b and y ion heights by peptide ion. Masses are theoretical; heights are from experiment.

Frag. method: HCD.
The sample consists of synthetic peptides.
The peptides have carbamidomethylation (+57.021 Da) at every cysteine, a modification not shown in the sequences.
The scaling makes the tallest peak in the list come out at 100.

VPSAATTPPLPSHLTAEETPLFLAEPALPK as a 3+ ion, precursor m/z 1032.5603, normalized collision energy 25
1. 147.113:1 [y1]
2. 197.128:2 [b2]
3. 244.166:10 [y2]
4. 284.160:2 [b3]
5. 355.198:3 [b4]
6. 357.250:1 [y3]
7. 426.235:8 [b5]
8. 525.340:12 [y5]
9. 527.282:3 [b6]
10. 598.358:4 [y11++]
11. 628.330:14 [b7]
12. 628.835:7 [b13++]
13. 648.882:2 [y12++]
14. 654.382:2 [y6]
15. 685.377:8 [b14++]
16. 725.419:5 [y7]
17. 735.901:4 [b15++]
18. 771.420:3 [b16++]
19. 813.443:1 [y15++]
20. 822.436:1 [b9]
21. 835.941:6 [b17++]
22. 838.503:5 [y8]
23. 900.462:9 [b18++]
24. 935.520:3 [b10]
25. 950.986:17 [b19++]
26. 985.572:4 [y9]
27. 989.038:1 [y18++]
28. 1032.554:100 [y19++]
29. 1032.572:100 [b11]
30. 1056.055:3 [b21++]
31. 1081.081:6 [y20++]
32. 1098.656:2 [y10]
33. 1129.589:4 [b22++]
34. 1186.131:6 [b23++]
35. 1186.149:6 [y22++]
36. 1195.708:26 [y11]
37. 1221.649:3 [b24++]
38. 1234.675:61 [y23++]
39. 1256.663:1 [b13]
40. 1285.199:9 [y24++]
41. 1286.171:8 [b25++]
42. 1296.756:7 [y12]
43. 1335.723:9 [y25++]
44. 1370.216:1 [b27++]
45. 1371.242:7 [y26++]
46. 1406.760:3 [y27++]
47. 1425.799:4 [y13]
48. 1426.758:5 [b28++]
49. 1450.276:5 [y28++]
50. 1554.841:3 [y14]
51. 1625.879:3 [y15]
52. 1726.926:4 [y16]
53. 1799.917:1 [b18]
54. 1900.965:1 [b19]

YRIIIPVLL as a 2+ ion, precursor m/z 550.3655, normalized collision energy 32
1. 132.102:9 [y1]
2. 245.186:26 [y2]
3. 320.172:1 [b2]
4. 330.216:2 [b5++]
5. 378.742:17 [b6++]
6. 428.276:2 [b7++]
7. 433.256:2 [b3]
8. 441.307:6 [y4]
9. 546.340:9 [b4]
10. 659.424:54 [b5]
11. 756.477:3 [b6]
12. 855.545:100 [b7]
13. 968.629:16 [b8]

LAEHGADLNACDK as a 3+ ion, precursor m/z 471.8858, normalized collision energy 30
1. 147.113:100 [y1]
2. 185.128:40 [b2]
3. 226.119:35 [b4++]
4. 262.140:15 [y2]
5. 347.661:21 [b7++]
6. 422.170:33 [y3]
7. 493.208:49 [y4]
8. 550.743:30 [y10++]
9. 607.250:67 [y5]
10. 650.783:44 [y12++]
11. 694.315:79 [b7]
12. 963.420:18 [y9]

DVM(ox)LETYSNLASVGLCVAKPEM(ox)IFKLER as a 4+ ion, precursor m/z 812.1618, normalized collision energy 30
1. 175.119:22 [y1]
2. 215.103:32 [b2]
3. 362.138:100 [b3]
4. 417.246:6 [y3]
5. 475.222:21 [b4]
6. 589.816:14 [y9++]
7. 604.265:11 [b5]
8. 653.863:11 [y10++]
9. 665.025:4 [y17+++]
10. 688.704:5 [y18+++]
11. 689.382:16 [y11++]
12. 692.409:5 [y5]
13. 705.312:9 [b6]
14. 726.399:7 [y19+++]
15. 738.916:14 [y12++]
16. 818.931:31 [y13++]
17. 875.473:12 [y14++]
18. 903.984:77 [y15++]
19. 924.475:4 [y24+++]
20. 952.528:4 [y7]
21. 953.518:30 [y16++]
22. 997.034:63 [y17++]
23. 1032.553:62 [y18++]
24. 1089.095:16 [y19++]
25. 1146.116:10 [y20++]
26. 1178.624:37 [y9]
27. 1189.632:16 [y21++]
28. 1306.719:8 [y10]
29. 1321.688:4 [y23++]
30. 1377.756:10 [y11]

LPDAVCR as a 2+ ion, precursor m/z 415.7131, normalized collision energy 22
1. 175.119:1 [y1]
2. 211.144:4 [b2]
3. 310.645:1 [y5++]
4. 326.171:1 [b3]
5. 335.150:1 [y2]
6. 359.171:100 [y6++]
7. 397.208:1 [b4]
8. 434.218:3 [y3]
9. 496.277:1 [b5]
10. 505.255:5 [y4]
11. 620.282:20 [y5]
12. 656.307:1 [b6]
13. 717.335:16 [y6]

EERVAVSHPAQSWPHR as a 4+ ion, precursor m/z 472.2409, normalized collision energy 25
1. 175.119:5 [y1]
2. 205.119:18 [y3++]
3. 298.159:1 [y4++]
4. 312.178:6 [y2]
5. 326.835:5 [y8+++]
6. 402.207:1 [b11+++]
7. 409.231:100 [y3]
8. 431.218:1 [b12+++]
9. 441.222:4 [y7++]
10. 454.733:11 [b8++]
11. 458.234:1 [y12+++]
12. 489.749:20 [y8++]
13. 493.244:5 [b13+++]
14. 538.778:3 [b10++]
15. 558.278:1 [y9++]
16. 586.305:1 [y15+++]
17. 595.310:3 [y4]
18. 601.794:1 [y10++]
19. 602.807:20 [b11++]
20. 646.323:54 [b12++]
21. 651.329:1 [y11++]
22. 682.342:4 [y5]
23. 684.367:3 [b6]
24. 739.363:2 [b13++]
25. 771.400:9 [b7]
26. 810.401:1 [y6]
27. 908.458:7 [b8]

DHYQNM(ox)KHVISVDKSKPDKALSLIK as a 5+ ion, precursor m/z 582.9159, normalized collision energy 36
1. 127.050:2 [b2++]
2. 147.113:74 [y1]
3. 253.093:100 [b2]
4. 260.197:27 [y2]
5. 373.281:5 [y3]
6. 386.768:4 [y7++]
7. 416.156:18 [b3]
8. 443.282:3 [y12+++]
9. 460.313:18 [y4]
10. 492.808:13 [y9++]
11. 535.727:8 [b8++]
12. 543.658:2 [y15+++]
13. 544.215:3 [b4]
14. 573.397:12 [y5]
15. 585.261:11 [b9++]
16. 600.372:3 [y11++]
17. 641.803:3 [b10++]
18. 644.434:12 [y6]
19. 685.320:3 [b11++]
20. 721.932:6 [y13++]
21. 792.367:5 [b13++]
22. 814.983:7 [y15++]
23. 984.609:9 [y9]

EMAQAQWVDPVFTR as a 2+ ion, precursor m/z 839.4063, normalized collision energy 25
1. 175.119:6 [y1]
2. 261.090:13 [b2]
3. 276.167:14 [y2]
4. 332.127:10 [b3]
5. 423.235:24 [y3]
6. 460.186:16 [b4]
7. 510.269:1 [y8++]
8. 522.303:1 [y4]
9. 531.223:24 [b5]
10. 574.298:1 [y9++]
11. 609.817:1 [y10++]
12. 619.356:100 [y5]
13. 659.282:18 [b6]
14. 673.846:5 [y11++]
15. 709.365:8 [y12++]
16. 734.383:75 [y6]
17. 833.452:74 [y7]
18. 845.361:18 [b7]
19. 944.429:11 [b8]
20. 1019.531:88 [y8]
21. 1059.456:6 [b9]
22. 1147.589:53 [y9]
23. 1218.627:46 [y10]
24. 1255.578:2 [b11]
25. 1346.685:6 [y11]
26. 1417.722:4 [y12]